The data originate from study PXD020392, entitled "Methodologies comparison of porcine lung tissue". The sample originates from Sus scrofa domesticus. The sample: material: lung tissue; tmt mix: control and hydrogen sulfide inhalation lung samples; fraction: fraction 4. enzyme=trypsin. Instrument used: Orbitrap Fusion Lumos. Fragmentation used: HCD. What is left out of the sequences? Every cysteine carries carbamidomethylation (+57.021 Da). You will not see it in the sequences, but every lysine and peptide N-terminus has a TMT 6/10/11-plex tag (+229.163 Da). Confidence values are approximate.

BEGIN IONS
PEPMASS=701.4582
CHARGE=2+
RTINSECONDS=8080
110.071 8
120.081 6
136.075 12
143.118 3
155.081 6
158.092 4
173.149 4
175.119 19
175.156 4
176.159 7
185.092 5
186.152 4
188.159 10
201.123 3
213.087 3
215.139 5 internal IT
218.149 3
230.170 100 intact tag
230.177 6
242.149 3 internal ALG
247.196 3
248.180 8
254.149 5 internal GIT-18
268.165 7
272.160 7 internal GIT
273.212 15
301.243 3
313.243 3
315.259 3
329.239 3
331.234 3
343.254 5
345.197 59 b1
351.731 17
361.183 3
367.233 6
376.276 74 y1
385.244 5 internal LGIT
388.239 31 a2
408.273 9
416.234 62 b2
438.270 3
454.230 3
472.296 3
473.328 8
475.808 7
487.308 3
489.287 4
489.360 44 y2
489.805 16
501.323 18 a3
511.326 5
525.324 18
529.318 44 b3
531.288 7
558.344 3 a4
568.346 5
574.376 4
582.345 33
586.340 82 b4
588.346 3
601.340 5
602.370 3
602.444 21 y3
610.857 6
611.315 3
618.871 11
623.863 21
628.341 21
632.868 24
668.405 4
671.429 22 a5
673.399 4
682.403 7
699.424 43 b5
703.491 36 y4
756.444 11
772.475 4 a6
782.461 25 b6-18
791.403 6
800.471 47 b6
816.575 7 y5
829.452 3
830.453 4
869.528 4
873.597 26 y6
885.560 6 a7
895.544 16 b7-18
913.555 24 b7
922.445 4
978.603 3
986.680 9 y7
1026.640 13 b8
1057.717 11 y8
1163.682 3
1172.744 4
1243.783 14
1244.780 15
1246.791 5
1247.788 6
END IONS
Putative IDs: {"DALGITLIK": "confident, 99%"}
Molecular formula: C59[13C]8H118N12[15N]2O17 | Share of listed intensity explained: 63% | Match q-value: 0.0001 | Measured neutral mass: 1400.902 Da